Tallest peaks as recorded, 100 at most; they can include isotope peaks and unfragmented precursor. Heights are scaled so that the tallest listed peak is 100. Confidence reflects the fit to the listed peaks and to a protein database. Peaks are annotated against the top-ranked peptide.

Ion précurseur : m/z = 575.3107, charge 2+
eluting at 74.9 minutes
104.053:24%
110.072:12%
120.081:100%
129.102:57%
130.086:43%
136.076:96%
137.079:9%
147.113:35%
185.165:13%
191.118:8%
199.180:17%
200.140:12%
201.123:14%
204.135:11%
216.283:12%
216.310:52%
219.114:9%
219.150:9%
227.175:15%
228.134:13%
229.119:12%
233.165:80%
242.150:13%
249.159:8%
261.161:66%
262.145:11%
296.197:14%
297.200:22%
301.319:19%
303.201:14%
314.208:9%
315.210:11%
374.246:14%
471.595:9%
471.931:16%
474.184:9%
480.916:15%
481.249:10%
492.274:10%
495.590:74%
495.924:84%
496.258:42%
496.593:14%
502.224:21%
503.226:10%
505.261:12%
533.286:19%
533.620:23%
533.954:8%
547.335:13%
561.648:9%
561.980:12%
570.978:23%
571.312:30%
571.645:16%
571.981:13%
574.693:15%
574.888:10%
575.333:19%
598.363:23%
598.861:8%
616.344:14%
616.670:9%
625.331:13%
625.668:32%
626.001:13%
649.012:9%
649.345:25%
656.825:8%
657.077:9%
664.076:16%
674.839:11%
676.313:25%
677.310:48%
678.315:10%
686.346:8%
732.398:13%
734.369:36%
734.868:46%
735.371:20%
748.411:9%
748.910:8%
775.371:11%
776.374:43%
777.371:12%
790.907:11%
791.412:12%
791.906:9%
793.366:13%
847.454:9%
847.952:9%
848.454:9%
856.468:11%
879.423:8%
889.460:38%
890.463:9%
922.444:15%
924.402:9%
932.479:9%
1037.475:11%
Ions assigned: 120.081 imm. F, 129.102 y1-18, 130.086 y1-17, 147.113 y1, 204.135 y2, 233.165 a2, 261.161 b2, 303.201 y3, 374.246 b3, 505.261 y5, 677.310 y7, 678.315 y7 iso1, 732.398 b7, 776.374 y8, 777.371 y8 iso1, 889.460 y9, 890.463 y9 iso1
Proposed sequence: FLLVGDSDVGK [near certain, 99%]
PTMs: none; Formula: C52H84N12O17; Calculated monoisotopic mass: 1148.6077 Da; Error: -0.8 ppm; Bond coverage: 8 of 10; Precursor neutral mass: 1148.607 Da; Stretches of unproven order: F1-L2, G5-D6

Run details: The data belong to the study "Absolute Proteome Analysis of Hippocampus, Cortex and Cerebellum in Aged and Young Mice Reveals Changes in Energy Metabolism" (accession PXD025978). The sample comes from Mus musculus. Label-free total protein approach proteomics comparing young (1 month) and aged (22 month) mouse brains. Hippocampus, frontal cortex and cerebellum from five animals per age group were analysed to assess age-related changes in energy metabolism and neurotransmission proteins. Recorded for this sample: strain: C57BL/10J; extract: SDS lysate, MED FASP LysC and trypsin digest. Peptides were generated by digestion with trypsin. Instrument = Q Exactive HF; fragmentation = HCD.